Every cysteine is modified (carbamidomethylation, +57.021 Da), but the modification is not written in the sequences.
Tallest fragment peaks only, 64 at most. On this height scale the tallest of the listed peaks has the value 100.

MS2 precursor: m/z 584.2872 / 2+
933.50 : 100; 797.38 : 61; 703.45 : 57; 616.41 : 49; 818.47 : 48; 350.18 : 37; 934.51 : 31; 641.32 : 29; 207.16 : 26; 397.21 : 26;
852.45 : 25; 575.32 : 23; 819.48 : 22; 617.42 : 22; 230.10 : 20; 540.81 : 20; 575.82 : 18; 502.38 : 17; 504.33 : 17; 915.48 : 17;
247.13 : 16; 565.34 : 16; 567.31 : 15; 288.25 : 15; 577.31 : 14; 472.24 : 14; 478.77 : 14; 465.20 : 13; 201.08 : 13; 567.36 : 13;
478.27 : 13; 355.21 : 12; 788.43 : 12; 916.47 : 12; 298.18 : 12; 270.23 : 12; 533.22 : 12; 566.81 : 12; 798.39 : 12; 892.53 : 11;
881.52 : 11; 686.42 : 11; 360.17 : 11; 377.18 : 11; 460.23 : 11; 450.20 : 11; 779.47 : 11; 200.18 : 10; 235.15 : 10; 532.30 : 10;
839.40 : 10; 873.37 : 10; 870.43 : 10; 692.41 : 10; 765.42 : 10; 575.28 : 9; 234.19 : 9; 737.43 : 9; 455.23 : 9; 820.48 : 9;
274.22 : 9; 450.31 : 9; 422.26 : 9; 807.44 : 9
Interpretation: SFDDSNTLIR
How sure: 0.99
Also possible: nothing close
Modifications: none
Theoretical neutral mass: 1166.5568 Da
Precursor mass error: +2.6 ppm
Matched intensity: 45%
Cleavages seen: 7 of 9
Protein: Vacuolar protein sorting/targeting protein VPS10 (PEP1, P32319)
Protein's organism: Saccharomyces cerevisiae
Peptide ends: one end was not made by the enzyme
Order not fixed by the main ion series: T7-L8, I9-R10
Annotation: 288.25 (y2); 502.38 (y4); 616.41 (y5); 703.45 (y6); 818.47 (y7); 933.50 (y8); 540.81 (y9++); 235.15 (b2); 350.18 (b3); 465.20 (b4); 270.23 (y2-H2O); 686.42 (y6-NH3); 915.48 (y8-H2O); 207.16 (a2); 575.32 (p-H2O++); 617.42 (y5 iso1); 819.48 (y7 iso1); 934.51 (y8 iso1)

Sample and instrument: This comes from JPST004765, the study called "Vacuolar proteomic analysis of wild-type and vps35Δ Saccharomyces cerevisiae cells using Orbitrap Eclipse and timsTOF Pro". This one is from Saccharomyces cerevisiae. Conditions of this sample: strain: BY4741; material: isolated vacuoles; genotype: vps35 deletion; time: stationary phase. Enzyme used for proteolysis: trypsin. Fragment m/z values are accurate only to about 0.5.